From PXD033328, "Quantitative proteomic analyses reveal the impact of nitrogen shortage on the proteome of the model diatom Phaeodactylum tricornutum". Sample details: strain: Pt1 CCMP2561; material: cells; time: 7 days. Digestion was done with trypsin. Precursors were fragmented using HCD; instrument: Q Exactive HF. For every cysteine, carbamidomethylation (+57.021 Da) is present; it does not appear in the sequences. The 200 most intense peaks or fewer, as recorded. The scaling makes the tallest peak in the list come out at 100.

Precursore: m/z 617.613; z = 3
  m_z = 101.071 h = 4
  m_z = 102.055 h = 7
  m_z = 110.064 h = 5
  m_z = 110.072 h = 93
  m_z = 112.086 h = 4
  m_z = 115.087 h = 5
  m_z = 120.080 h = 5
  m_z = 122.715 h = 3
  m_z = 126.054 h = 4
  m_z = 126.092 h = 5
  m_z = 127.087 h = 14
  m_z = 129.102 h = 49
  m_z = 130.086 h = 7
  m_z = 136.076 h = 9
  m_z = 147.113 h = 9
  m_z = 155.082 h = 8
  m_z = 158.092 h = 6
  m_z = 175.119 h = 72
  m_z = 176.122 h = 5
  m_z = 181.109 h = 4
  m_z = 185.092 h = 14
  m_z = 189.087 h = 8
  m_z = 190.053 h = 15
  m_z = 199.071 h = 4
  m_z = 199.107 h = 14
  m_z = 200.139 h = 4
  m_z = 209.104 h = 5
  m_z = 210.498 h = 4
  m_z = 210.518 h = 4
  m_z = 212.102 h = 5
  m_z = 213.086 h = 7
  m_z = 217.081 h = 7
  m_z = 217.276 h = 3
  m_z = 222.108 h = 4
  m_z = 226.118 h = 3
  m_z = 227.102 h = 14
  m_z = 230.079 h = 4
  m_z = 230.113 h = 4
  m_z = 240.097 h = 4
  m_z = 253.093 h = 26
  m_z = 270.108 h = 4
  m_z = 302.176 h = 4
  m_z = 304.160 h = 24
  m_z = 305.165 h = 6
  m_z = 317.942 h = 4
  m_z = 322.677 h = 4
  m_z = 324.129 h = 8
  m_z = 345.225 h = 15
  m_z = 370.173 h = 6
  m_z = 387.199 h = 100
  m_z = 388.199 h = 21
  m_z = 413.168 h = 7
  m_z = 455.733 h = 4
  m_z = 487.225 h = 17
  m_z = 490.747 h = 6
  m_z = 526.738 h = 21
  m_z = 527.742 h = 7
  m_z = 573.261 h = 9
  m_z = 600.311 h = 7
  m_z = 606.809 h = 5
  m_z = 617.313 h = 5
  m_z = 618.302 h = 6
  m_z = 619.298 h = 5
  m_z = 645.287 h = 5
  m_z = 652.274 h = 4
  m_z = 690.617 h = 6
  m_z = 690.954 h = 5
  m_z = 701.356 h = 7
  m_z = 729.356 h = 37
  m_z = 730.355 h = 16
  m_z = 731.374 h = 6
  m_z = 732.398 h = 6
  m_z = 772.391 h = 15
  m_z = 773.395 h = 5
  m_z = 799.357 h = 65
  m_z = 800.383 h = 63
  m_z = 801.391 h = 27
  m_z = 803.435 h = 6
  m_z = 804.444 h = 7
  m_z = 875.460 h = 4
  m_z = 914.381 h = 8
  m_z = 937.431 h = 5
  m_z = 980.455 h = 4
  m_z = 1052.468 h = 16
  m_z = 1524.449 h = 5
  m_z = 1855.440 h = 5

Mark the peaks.
- 175.119: y1 +R
- 387.199: y3 +PD
- 573.261: y5 +AD
- 799.357: y7 +PE
- 914.381: y8 +D
- 487.225: b4
- 600.311: b5 +L
- 729.356: b6 +E
- 800.383: b7 +A
- 937.431: b8 +H
- 1052.468: b9 +D
- 526.738: b9 2+
- 158.092: y1-NH3
- 370.173: y3-NH3
- 701.356: a6
- 772.391: a7
- 181.109: internal-AH-CO
- 185.092: internal-DP-CO
- 199.107: internal-PE-CO
- 209.104: internal-AH
- 213.086: internal-DP
- 227.102: internal-PE
- 230.079: internal-ND
- 253.093: internal-HD
- 324.129: internal-AHD
- 413.168: internal-DPEA
- 102.055: E immonium
- 110.072: H immonium
- 112.086: R-NH3 immonium
- 176.122: y1 M+1
- 388.199: y3 M+1
- 730.355: b6 M+1
- 773.395: a7 M+1
- 801.391: b7 M+1

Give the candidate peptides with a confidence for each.
TRNDLEAHDPEADPDR
Reliability: secure, 99%
Also possible: none

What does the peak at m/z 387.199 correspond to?
Peak m/z 387.199 -> y3: the last 3 residues (PDR), charge 1+.

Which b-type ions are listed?
b4, b5, b6, b7, b8 and b9.

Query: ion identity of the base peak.
The ion y3 accounts for m/z 387.199: the last 3 residues (PDR), charge 1+.

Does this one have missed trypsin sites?
After R2; 1 in total.